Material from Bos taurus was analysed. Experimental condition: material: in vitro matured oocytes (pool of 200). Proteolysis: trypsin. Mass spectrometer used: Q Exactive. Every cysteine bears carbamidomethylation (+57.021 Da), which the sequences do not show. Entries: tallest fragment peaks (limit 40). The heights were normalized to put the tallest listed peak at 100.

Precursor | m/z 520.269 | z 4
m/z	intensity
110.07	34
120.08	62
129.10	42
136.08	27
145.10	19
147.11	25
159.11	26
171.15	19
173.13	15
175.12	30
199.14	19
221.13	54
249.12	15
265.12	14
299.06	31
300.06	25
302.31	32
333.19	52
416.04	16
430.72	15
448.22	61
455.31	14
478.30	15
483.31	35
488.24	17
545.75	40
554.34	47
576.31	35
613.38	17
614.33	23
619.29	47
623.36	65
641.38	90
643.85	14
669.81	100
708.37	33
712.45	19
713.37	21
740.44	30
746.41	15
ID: VRGAVASVTFDDFHKN(deam)SAR
Confidence in the match: secure
Alternative assignments: none found
Modifications: deamidation on N16
Calculated mass: 2077.0341 Da
Explained intensity: 69%
Protein's organism: Bos taurus
Observed mass: 2077.047 Da
Annotated peaks:
175.12: y1
333.19: y3
448.22: y4
576.31: y5
713.37: y6
430.72: y7²⁺
488.24: y8²⁺
545.75: y9²⁺
619.29: y10²⁺
669.81: y11²⁺
483.31: b5
554.34: b6
641.38: b7
740.44: b8
623.36: b7-H2O
455.31: a5
613.38: a7
712.45: a8
221.13: int. TF-CO
249.12: int. TF
110.07: imm(H)
120.08: imm(F)